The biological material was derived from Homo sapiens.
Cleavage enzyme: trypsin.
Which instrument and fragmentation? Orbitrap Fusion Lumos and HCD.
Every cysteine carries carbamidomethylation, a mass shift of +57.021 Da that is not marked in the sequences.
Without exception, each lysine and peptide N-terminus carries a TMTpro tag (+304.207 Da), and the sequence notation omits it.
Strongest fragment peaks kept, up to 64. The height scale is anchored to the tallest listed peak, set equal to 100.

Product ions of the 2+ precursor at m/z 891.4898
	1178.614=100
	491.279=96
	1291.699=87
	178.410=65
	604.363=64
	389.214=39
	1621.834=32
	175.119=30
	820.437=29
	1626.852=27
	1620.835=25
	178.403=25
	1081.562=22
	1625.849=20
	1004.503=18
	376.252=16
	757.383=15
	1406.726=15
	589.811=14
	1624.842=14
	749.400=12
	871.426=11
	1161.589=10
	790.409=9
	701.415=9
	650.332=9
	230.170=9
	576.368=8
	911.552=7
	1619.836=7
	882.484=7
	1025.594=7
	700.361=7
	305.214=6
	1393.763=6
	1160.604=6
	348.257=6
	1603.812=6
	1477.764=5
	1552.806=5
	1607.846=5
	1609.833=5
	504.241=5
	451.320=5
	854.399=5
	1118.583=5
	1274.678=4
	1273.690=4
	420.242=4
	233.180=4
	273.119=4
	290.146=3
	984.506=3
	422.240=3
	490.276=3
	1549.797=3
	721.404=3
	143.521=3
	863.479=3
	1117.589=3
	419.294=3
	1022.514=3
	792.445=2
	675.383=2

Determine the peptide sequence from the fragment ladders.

Since the precursor at m/z 891.4898 has charge 2+, its neutral mass is 1780.965 Da.

y series | from C-terminus | start H2O + H+ (19.018):
y1 175.119: +156.101 = R
y2 290.146: +115.027 = D
y3 389.214: +99.068 = V
y4 504.241: +115.027 = D
y6 700.361: +196.120 = possibly P + V (order not shown)
y7 757.383: +57.022 = G
y8 871.426: +114.043 = N
y9 984.506: +113.080 = L/I
y10 1081.562: +97.056 = P
y11 1178.614: +97.052 = P
y12 1291.699: +113.085 = L/I
y13 1406.726: +115.027 = D
The gap from the last y ion to the whole peptide (MH+) is 375.25, which corresponds to A with the terminal +304.21

b fragments, read from the N-terminus, starting with one proton (1.007):
b1 376.252: +375.245 = A with the terminal +304.21
b2 491.279: +115.027 = D
b3 604.363: +113.084 = L/I
b4 701.415: +97.052 = P
b6 911.552: +210.137 = possibly L/I + P (order not shown)
b7 1025.594: +114.042 = N
b? 1393.763: +368.169 = a stretch that the mass alone does not identify
b? 1607.846: +214.083 = possibly D + V (order not shown)
The whole peptide (MH+ - H2O) lies 156.12 above the last b ion, matching R

What the steps support is ADLPPLNG<196.120>DVDR; they leave the rest open. I and L are not distinguished.

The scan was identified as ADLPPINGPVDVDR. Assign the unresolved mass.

196.120 = PV (calculated 196.121)
Calculated mass 1780.964 Da; observed 1780.965 Da.

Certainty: 0.99
Matched peaks:
175.12: y1
290.15: y2
389.21: y3
504.24: y4
700.36: y6
757.38: y7
871.43: y8
984.51: y9
1081.56: y10
1178.61: y11
589.81: y11^2
1291.70: y12
1406.73: y13
376.25: b1
491.28: b2
604.36: b3
701.42: b4
911.55: b6
1025.59: b7
1393.76: b11
1607.85: b13
273.12: y2-NH3
854.40: y8-NH3
1160.60: y11-H2O
1161.59: y11-NH3
1273.69: y12-H2O
1274.68: y12-NH3
348.26: a1
576.37: a3
882.48: precursor-H2O^2
422.24: int. PPIN
305.21: tag ion